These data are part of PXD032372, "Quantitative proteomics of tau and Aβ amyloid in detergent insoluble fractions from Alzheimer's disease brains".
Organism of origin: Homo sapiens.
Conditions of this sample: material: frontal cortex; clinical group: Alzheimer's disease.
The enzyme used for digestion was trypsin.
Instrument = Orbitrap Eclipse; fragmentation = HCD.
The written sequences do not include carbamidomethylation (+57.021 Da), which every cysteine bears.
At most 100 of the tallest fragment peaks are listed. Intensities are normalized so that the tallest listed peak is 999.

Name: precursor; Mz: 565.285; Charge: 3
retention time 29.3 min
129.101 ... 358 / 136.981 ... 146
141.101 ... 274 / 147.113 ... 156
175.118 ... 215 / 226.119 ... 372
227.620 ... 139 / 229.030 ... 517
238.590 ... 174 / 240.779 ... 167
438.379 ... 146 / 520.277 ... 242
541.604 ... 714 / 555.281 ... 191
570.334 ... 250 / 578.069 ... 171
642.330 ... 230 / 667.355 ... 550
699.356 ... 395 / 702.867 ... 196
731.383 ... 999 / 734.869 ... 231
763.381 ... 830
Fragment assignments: y1 175.118 | y6 570.334 | y12(2+) 642.330 | y14(2+) 699.356 | y15(2+) 734.869 | y16(2+) 763.381 | y17(3+) 541.604 | b3 226.119 | y14-64(2+) 667.355 | y15-64(2+) 702.867 | y16-64(2+) 731.383 | a2 141.101
First choice: APGAGGPSRPEM(ox)PVGAAR
Conf.: 90%
Formula: C70H116N24O23S | Calculated monoisotopic mass: 1692.8366 Da | Share of listed intensity explained: 69% | Protein: Protein bassoon (BSN, Q9UPA5) | Protein positions: 2290-2307 | Species: Homo sapiens | Precursor neutral mass: 1692.833 Da | Order taken from the database: P7-M12, P13-A17